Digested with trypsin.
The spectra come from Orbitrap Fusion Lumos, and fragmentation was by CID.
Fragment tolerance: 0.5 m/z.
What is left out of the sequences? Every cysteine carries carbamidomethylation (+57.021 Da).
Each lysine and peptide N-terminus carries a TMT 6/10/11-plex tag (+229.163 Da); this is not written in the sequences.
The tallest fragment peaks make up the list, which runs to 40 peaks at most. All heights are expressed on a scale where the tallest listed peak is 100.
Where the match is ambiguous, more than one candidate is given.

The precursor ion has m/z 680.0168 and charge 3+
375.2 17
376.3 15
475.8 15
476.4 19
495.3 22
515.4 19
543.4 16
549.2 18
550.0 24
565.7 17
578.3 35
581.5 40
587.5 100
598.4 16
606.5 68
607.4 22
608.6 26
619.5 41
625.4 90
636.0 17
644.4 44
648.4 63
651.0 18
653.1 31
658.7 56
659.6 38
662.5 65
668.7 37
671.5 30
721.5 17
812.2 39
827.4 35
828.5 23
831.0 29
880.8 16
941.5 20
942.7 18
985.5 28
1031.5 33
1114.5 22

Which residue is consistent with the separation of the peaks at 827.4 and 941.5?
Between the peaks lies a gap of 114.1, matching asparagine (N), for which the residue mass is 114.0.

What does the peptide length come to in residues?
A total of 15 residues.

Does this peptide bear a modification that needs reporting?
Yes, list oxidation on M7.

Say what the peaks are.
m/z 827.4: y7
m/z 941.5: y8
m/z 495.3: b2
m/z 721.5: b4
m/z 475.8: b6++
m/z 549.2: b7++
m/z 606.5: b8++
m/z 812.2: b12++
m/z 880.8: b13++
m/z 587.5: b13+++
m/z 625.4: y5-H2O or b14+++
m/z 828.5: y7 M+1

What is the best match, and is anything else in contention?
  QHILNDM(ox)NPSNLHLF - confident, 99%